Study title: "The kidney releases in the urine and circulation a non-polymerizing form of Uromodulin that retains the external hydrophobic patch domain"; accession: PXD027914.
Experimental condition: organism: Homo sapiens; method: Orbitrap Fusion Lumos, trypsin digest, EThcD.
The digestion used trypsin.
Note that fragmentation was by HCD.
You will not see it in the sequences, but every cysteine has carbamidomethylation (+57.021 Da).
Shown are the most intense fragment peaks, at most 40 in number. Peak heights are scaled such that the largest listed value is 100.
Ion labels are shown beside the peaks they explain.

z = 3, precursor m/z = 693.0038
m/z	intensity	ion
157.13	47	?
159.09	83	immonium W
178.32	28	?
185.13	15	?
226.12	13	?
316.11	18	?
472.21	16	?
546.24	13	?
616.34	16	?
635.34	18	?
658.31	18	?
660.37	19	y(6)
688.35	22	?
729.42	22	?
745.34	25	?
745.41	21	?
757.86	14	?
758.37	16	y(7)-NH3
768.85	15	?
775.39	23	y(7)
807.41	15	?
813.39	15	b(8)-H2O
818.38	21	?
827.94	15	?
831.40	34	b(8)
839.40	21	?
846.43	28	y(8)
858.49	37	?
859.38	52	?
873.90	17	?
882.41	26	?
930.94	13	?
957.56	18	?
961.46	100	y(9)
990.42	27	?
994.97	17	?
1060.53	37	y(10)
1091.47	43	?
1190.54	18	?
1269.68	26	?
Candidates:
  QQAFIDGAWVDADNGQTIK (confidence 0.90)
Modified residues: none
Formula: C91H137N25O31
Theoretical neutral mass: 2075.9912 Da
Matched intensity: 34%
Bonds covered: 6 of 18
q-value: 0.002
Measured neutral mass: 2075.990 Da
Order not fixed by the main ion series: Q1-A8, N14-K19